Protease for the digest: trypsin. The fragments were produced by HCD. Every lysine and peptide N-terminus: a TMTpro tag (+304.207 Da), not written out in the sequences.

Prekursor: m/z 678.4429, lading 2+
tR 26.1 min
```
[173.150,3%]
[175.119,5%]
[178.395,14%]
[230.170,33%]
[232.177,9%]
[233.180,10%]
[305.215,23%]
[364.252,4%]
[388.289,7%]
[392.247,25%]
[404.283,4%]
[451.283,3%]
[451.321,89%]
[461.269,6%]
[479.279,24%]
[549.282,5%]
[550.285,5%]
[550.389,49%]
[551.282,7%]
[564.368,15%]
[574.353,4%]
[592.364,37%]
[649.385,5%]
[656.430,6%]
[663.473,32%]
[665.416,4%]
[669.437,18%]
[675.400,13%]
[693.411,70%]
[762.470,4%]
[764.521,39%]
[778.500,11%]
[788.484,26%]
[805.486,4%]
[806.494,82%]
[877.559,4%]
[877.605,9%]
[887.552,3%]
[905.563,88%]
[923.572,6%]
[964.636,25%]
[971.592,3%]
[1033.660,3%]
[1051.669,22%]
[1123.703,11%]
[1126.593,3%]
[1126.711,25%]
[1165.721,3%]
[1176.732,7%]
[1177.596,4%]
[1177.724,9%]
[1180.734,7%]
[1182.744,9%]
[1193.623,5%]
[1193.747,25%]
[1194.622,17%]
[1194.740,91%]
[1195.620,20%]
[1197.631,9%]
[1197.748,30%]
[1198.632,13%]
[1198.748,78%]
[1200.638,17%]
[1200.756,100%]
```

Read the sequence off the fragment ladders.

The precursor appears at m/z 678.4429 with charge 2+; its neutral mass is 1354.871 Da.

y series | from C-terminus | start H2O + H+ (19.018):
y1 451.321: +432.303 = K(+304.21)
y2 550.389: +99.068 = V
y3 663.473: +113.084 = L/I
y4 764.521: +101.048 = T
y5 877.605: +113.084 = L/I
y6 964.636: +87.031 = S
From the last y ion up to MH+: 391.24 = S with the terminal +304.21

Starting from a proton (1.007), the b series reads from the N-terminus:
b1 392.247: +391.240 = S with the terminal +304.21
b2 479.279: +87.032 = S
b3 592.364: +113.085 = L/I
b4 693.411: +101.047 = T
b5 806.494: +113.083 = L/I
b6 905.563: +99.069 = V
(MH+ - H2O) less the final b ion: 432.30 = K(+304.21)

matched_peptide = SSLTLVK; calculated_mass = 1354.868 Da. Caveat: nothing in these steps tells L from I.

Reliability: 99%
What each peak is:
305.215  whole tag
364.252  a1
392.247  b1
451.283  a2
451.321  y1
461.269  b2-H2O
479.279  b2
550.389  y2
564.368  a3
574.353  b3-H2O
592.364  b3
663.473  y3
665.416  a4
669.437  precursor-H2O^2
675.400  b4-H2O
693.411  b4
764.521  y4
778.500  a5
788.484  b5-H2O
806.494  b5
877.605  y5
887.552  b6-H2O
905.563  b6
964.636  y6